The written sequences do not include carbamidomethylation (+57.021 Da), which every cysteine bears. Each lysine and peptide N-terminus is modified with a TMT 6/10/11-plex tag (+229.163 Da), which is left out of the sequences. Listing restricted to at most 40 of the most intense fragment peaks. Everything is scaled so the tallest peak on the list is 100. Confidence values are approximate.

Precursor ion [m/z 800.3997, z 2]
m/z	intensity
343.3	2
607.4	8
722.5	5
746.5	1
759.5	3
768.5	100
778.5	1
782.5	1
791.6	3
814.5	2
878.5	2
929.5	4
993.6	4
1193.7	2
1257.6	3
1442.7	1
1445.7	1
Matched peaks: y5 (607.4), y6 +D (722.5), y11 (1257.6), b1 +I (343.3), b6 (878.5), b7 +D (993.6), precursor-H2O 2+ (791.6)
Candidate peptides:
1. ITATM(+15.99)DDMLSTR [0.90]
Molecular formula: C62[13C]4H115N16[15N]O24S2
Monoisotopic mass: 1598.7847 Da
Mass error: +0.1 ppm
Bond coverage: 3 of 11
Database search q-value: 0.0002
From protein: AT-rich interactive domain-containing protein 1A (ARID1A, O14497)
Taxon: Homo sapiens
Observed mass: 1598.785 Da
Order taken from the database: T2-D6, M8-R12

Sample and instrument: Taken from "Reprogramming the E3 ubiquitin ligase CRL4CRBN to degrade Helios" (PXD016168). The sample derives from Homo sapiens. The sample: run type: fraction series; strain: Jurkat; material: cells; health: T-cell acute lymphoblastic leukemia cell line; time: 4 hours; tmt channels: vehicle (DMSO) x3, ALV1 1 µM, ALV2 1 µM; fraction: 24. The protease used was trypsin. Data were collected with CID fragmentation on Orbitrap Fusion Lumos. Fragment masses are of low resolution, good to about 0.5 m/z.